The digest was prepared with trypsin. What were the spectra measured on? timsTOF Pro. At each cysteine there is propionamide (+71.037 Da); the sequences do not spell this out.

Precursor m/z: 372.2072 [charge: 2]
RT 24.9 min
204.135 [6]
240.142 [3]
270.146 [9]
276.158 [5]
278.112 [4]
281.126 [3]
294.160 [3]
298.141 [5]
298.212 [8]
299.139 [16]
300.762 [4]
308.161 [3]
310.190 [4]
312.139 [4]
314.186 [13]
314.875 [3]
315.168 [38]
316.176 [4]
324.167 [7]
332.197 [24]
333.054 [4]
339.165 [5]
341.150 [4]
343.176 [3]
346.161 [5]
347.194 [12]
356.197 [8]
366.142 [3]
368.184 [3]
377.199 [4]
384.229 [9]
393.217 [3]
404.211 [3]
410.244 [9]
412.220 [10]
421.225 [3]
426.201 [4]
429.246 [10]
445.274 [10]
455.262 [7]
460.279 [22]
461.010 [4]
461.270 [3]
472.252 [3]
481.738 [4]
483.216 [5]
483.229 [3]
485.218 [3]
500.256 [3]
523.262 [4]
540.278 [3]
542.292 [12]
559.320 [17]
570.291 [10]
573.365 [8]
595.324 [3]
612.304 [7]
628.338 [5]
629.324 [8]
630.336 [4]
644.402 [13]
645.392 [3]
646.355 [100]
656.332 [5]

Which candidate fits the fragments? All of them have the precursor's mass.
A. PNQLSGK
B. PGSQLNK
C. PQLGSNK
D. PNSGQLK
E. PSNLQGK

E (PSNLQGK).

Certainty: almost certain
Peak annotations: 646.355 = y6 | 315.168 = y3-NH3 | 332.197 = y3 | 559.320 = y5 | 299.139 = b3 | 542.292 = y5-NH3 | 445.274 = y4 | 412.220 = b4 | 384.229 = a4 | 629.324 = y6-NH3 | 204.135 = y2 | 628.338 = y6-H2O | 540.278 = b5 | 281.126 = b3-H2O